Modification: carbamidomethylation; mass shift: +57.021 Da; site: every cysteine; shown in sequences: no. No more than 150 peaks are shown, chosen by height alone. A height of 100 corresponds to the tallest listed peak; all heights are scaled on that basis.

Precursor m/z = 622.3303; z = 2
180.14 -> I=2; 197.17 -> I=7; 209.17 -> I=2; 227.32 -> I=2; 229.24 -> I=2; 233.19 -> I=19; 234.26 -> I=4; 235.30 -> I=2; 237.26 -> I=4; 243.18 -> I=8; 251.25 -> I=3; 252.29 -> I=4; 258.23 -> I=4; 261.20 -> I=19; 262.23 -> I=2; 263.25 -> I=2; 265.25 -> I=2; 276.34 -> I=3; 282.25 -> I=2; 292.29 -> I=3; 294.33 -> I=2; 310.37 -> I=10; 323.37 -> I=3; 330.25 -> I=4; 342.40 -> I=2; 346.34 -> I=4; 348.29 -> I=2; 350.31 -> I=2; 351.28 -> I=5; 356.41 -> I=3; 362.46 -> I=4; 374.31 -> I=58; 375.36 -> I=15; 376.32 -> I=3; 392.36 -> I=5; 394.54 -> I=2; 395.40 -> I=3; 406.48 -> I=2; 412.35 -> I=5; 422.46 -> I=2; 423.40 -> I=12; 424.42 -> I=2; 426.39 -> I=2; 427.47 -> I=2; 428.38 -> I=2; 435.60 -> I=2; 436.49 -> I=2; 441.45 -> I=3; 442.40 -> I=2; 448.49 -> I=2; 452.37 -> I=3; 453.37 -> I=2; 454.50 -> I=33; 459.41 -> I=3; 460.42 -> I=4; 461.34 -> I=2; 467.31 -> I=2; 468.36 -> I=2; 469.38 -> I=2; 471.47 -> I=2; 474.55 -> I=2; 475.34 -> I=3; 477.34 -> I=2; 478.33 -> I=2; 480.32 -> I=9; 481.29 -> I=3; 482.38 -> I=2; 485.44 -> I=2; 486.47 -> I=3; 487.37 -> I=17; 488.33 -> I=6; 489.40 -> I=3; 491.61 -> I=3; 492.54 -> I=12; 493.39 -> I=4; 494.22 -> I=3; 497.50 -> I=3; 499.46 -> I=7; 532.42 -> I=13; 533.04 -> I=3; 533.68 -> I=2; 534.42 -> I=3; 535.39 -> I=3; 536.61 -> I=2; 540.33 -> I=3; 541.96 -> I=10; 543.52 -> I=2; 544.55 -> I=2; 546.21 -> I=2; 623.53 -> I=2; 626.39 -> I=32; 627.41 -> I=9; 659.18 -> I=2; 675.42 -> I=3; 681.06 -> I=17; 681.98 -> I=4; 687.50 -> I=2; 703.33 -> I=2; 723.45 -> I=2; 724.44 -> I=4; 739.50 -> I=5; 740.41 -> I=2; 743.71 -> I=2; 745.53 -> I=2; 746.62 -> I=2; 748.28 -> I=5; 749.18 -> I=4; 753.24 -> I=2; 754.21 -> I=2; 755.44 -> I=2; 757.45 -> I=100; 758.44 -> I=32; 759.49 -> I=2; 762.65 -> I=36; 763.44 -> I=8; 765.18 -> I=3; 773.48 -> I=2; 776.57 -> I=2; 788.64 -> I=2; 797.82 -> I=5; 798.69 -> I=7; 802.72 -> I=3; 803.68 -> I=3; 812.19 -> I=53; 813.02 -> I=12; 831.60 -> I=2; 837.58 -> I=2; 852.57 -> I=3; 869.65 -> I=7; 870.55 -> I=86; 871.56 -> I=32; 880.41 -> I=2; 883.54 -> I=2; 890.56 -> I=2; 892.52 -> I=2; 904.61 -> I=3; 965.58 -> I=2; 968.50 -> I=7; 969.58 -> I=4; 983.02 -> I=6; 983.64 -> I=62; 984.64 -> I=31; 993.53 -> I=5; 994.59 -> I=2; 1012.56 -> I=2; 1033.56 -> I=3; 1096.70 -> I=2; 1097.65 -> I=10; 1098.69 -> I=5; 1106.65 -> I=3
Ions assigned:
mz,ion
757.45,y7
870.55,y8
983.64,y9
374.31,b3
758.44,y7+i
871.56,y8+i
626.39,y6
984.64,y9+i
261.20,b2
233.19,a2
487.37,b4
375.36,y3
492.54,y9(2+)
1097.65,b10
627.41,y6+i
243.18,b2-H2O
968.50,b9
488.33,b4+i
1098.69,b10+i
739.50,y7-H2O
346.34,a3
969.58,b9+i
258.23,y2-H2O
376.32,y3+i
459.41,a4
276.34,y2
675.42,b6
852.57,y8-H2O
1096.70,y10
What it could be: {"M(ox)ILLMGGHVEK": "almost certain, 99%"}
PTMs: oxidation on M1; Molecular formula: C54H94N14O15S2; Calculated mass: 1242.6465 Da; Precursor mass error: -0.3 ppm; Share of listed intensity explained: 54%; Bonds covered: 9 of 10; Neutral mass: 1242.646 Da

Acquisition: Experimental condition: organism: Bdellovibrio bacteriovorus; material: cells; extract: sucrose gradient top fraction (soluble cytosolic proteins); method: LTQ Orbitrap Velos, CID, 120 min stepped gradient. Digestion protease: trypsin. Ion dissociation was performed by CID. Fragment m/z values are accurate only to about 0.5.